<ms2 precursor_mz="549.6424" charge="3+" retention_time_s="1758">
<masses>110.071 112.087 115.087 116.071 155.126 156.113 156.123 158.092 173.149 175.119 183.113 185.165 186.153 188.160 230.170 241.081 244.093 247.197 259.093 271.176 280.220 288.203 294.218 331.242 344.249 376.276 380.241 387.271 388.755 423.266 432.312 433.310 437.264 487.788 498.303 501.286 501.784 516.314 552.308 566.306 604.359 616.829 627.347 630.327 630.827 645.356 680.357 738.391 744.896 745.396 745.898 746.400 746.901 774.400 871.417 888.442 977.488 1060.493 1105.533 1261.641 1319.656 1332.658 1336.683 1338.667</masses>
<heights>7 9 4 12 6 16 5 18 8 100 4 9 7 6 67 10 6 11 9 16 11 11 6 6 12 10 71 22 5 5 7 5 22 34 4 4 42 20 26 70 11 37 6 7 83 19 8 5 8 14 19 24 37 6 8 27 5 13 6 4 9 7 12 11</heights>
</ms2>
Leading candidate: (+229.16)-K(+229.16)GN(+0.98)NEEEVIR (confidence 98%)
Modified residues: a TMT 6/10/11-plex tag on the N-terminus, a TMT 6/10/11-plex tag on K1 and deamidation on N3
Theoretical neutral mass: 1645.9041 Da
Intensity explained: 61%
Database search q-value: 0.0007
Source protein: Annexin (KIW84_056064, A0A9D4WX61)
Position in protein: 182-191
Neutral mass: 1645.905 Da
Residues the ladder does not order: G2-N3
Peak labels: imm R-17 112.087 | y1-17 158.092 | y1 175.119 | intact tag 230.170 | EE-18 internal 241.081 | NE internal 244.093 | EE internal 259.093 | y2-17 271.176 | y2 288.203 | b1(2+) 294.218 | b3(2+) 380.241 | y3 387.271 | b4(2+) 437.264 | y4-18 498.303 | b5(2+) 501.784 | y4 516.314 | b6(2+) 566.306 | y5-18 627.347 | b7(2+) 630.827 | y5 645.356 | b8(2+) 680.357 | y6 774.400 | y7-17 871.417 | y7 888.442 | y9 1060.493

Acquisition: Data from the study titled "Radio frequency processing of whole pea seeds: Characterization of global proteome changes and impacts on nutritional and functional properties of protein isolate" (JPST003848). This one is from Lathyrus oleraceus subsp. oleraceus. Experimental condition: material: seed protein isolate. Protein cleavage by trypsin. The mass spectrometer used was Q Exactive, with HCD as the fragmentation method.